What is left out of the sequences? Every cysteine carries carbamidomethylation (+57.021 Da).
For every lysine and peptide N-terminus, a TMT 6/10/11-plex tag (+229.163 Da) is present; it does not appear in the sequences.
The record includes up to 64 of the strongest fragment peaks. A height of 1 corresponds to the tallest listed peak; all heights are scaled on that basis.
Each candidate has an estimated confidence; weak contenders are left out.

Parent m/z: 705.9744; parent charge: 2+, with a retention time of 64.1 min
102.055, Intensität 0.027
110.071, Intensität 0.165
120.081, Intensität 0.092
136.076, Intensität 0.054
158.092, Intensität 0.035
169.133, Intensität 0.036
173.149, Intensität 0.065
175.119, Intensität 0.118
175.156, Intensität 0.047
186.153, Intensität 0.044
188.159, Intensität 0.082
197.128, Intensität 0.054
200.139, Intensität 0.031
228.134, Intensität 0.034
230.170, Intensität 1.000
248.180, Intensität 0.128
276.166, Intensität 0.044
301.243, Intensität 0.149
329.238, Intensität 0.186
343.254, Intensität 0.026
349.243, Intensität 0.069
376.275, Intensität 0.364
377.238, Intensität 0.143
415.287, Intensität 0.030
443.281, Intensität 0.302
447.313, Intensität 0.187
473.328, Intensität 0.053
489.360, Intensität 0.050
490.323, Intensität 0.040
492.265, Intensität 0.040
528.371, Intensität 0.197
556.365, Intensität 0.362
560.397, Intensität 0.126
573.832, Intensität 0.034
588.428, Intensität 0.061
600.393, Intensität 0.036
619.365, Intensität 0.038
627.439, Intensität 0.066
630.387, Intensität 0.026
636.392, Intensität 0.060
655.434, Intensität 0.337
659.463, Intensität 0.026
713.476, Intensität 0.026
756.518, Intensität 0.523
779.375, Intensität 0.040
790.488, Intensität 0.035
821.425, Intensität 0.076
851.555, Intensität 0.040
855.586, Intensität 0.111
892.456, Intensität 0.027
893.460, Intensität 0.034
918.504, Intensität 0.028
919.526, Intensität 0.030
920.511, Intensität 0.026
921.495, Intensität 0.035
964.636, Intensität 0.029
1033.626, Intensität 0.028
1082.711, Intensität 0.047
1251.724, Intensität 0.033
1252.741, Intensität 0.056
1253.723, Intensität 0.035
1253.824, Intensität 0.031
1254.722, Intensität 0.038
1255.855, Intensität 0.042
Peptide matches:
1. VNIVPVIAK (75%)
2. VNIVPVLAK (25%)
Measured neutral mass: 1409.934 Da
Fragment ions for the leading candidate:
102.055, Intensität 0.027 (?)
110.071, Intensität 0.165 (?)
120.081, Intensität 0.092 (?)
136.076, Intensität 0.054 (?)
158.092, Intensität 0.035 (?)
169.133, Intensität 0.036 (internal-VP-CO)
173.149, Intensität 0.065 (?)
175.119, Intensität 0.118 (?)
175.156, Intensität 0.047 (?)
186.153, Intensität 0.044 (?)
188.159, Intensität 0.082 (?)
197.128, Intensität 0.054 (internal-VP)
200.139, Intensität 0.031 (internal-NI-CO)
228.134, Intensität 0.034 (internal-NI)
230.170, Intensität 1.000 (whole tag)
248.180, Intensität 0.128 (?)
276.166, Intensität 0.044 (?)
301.243, Intensität 0.149 (a1)
329.238, Intensität 0.186 (b1)
343.254, Intensität 0.026 (?)
349.243, Intensität 0.069 (?)
376.275, Intensität 0.364 (y1)
377.238, Intensität 0.143 (?)
415.287, Intensität 0.030 (a2)
443.281, Intensität 0.302 (b2)
447.313, Intensität 0.187 (y2)
473.328, Intensität 0.053 (?)
489.360, Intensität 0.050 (?)
490.323, Intensität 0.040 (?)
492.265, Intensität 0.040 (?)
528.371, Intensität 0.197 (a3)
556.365, Intensität 0.362 (b3)
560.397, Intensität 0.126 (y3)
573.832, Intensität 0.034 (?)
588.428, Intensität 0.061 (?)
600.393, Intensität 0.036 (?)
619.365, Intensität 0.038 (?)
627.439, Intensität 0.066 (a4)
630.387, Intensität 0.026 (?)
636.392, Intensität 0.060 (?)
655.434, Intensität 0.337 (b4)
659.463, Intensität 0.026 (y4)
713.476, Intensität 0.026 (?)
756.518, Intensität 0.523 (y5)
779.375, Intensität 0.040 (?)
790.488, Intensität 0.035 (?)
821.425, Intensität 0.076 (?)
851.555, Intensität 0.040 (b6)
855.586, Intensität 0.111 (y6)
892.456, Intensität 0.027 (?)
893.460, Intensität 0.034 (?)
918.504, Intensität 0.028 (?)
919.526, Intensität 0.030 (?)
920.511, Intensität 0.026 (?)
921.495, Intensität 0.035 (?)
964.636, Intensität 0.029 (b7)
1033.626, Intensität 0.028 (?)
1082.711, Intensität 0.047 (y8)
1251.724, Intensität 0.033 (?)
1252.741, Intensität 0.056 (?)
1253.723, Intensität 0.035 (?)
1253.824, Intensität 0.031 (?)
1254.722, Intensität 0.038 (?)
1255.855, Intensität 0.042 (?)

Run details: Organism: Oreochromis niloticus niloticus. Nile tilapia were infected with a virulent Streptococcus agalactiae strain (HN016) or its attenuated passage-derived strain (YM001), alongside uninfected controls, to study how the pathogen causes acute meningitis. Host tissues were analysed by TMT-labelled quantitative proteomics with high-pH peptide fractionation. Conditions of this sample: fraction: 10. The digestion used trypsin. Measured on Q Exactive (HCD).